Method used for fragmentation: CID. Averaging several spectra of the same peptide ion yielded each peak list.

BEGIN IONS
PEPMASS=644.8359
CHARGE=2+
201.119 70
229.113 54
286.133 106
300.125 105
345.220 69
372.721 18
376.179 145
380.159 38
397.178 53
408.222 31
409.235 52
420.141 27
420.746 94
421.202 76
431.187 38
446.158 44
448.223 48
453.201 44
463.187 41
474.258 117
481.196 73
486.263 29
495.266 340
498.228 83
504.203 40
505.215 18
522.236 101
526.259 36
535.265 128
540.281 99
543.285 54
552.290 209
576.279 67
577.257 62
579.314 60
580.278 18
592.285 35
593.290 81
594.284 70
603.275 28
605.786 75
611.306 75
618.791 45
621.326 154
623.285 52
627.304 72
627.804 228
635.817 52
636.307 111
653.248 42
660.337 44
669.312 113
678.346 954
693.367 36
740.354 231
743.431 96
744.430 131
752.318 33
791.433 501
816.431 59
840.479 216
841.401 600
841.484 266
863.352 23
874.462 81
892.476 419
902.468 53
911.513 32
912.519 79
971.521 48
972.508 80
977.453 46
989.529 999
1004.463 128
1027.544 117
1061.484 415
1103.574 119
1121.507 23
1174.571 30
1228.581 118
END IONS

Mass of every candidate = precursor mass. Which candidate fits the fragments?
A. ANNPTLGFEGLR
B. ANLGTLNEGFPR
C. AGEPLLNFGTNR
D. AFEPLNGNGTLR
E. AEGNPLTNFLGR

A - ANNPTLGFEGLR.

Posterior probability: 0.99
Peak annotations: 345.220 [y3] | 474.258 [y4] | 621.326 [y5] | 678.346 [y6] | 791.433 [y7] | 892.476 [y8] | 989.529 [y9] | 495.266 [y9 2+] | 1103.574 [y10] | 552.290 [y10 2+] | 300.125 [b3] | 397.178 [b4] | 498.228 [b5] | 611.306 [b6] | 660.337 [y6-H2O] | 874.462 [y8-H2O] | 971.521 [y9-H2O] | 972.508 [y9-NH3] | 486.263 [y9-H2O 2+] | 543.285 [y10-H2O 2+] | 380.159 [b4-NH3] | 481.196 [b5-NH3] | 593.290 [b6-H2O] | 594.284 [b6-NH3] | 635.817 [prec-H2O 2+] | 636.307 [prec-NH3 2+]